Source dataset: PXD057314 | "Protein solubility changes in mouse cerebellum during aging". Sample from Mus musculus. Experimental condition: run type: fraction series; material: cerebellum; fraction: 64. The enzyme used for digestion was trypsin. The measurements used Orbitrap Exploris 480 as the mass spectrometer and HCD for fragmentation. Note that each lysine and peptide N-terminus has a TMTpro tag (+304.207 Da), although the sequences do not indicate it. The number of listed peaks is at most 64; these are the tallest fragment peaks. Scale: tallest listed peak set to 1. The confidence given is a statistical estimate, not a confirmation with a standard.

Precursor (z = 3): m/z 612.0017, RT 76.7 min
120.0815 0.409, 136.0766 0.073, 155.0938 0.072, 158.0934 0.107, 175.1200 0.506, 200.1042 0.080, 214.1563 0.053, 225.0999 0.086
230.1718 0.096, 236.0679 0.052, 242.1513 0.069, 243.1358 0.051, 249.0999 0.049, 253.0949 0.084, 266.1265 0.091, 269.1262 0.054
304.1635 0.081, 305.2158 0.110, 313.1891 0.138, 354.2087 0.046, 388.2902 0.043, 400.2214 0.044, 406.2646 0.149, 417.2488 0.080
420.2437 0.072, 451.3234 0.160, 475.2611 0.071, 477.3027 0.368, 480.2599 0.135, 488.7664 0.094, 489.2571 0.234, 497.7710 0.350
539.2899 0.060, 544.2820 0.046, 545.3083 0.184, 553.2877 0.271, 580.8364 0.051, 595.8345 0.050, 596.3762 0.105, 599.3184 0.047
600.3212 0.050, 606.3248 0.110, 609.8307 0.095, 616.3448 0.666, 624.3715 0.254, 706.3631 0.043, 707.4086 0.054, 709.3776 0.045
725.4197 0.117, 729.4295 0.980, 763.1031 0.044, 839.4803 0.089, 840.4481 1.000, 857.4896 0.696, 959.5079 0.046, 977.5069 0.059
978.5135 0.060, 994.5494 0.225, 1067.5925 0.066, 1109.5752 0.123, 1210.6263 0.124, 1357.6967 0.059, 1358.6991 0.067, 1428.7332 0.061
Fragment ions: 175.1200 [y1], 304.1635 [y2], 417.2488 [y3], 545.3083 [y4], 616.3448 [y5], 729.4295 [y6], 857.4896 [y7], 994.5494 [y8], 1109.5752 [y9], 1210.6263 [y10], 1357.6967 [y11], 1428.7332 [y12], 406.2646 [b1], 477.3027 [b2], 624.3715 [b3], 725.4197 [b4], 840.4481 [b5], 977.5069 [b6], 489.2571 [b6 2+], 553.2877 [b7 2+], 609.8307 [b8 2+], 709.3776 [b10 2+], 158.0934 [y1-NH3], 400.2214 [y3-NH3], 599.3184 [y5-NH3], 839.4803 [y7-H2O], 420.2437 [y7-H2O 2+], 706.3631 [y12-NH3 2+], 707.4086 [b4-H2O], 544.2820 [b7-H2O 2+], 596.3762 [a3], 606.3248 [parent-NH3 3+], 200.1042 [int AQ], 214.1563 [int QL-CO], 225.0999 [int DH-CO], 242.1513 [int QL], 243.1358 [int LE], 253.0949 [int DH], 266.1265 [int HQ], 313.1891 [int QLA], 120.0815 [F immonium], 305.2158 [intact tag], 978.5135 [b6 iso1], 1358.6991 [y11 iso1]
Best hit: TAFTDHQLAQLER
Assignment confidence: 0.99
Theoretical neutral mass: 1832.9706 Da
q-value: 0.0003
Organism: Mus musculus
Residues whose order the peaks leave open: none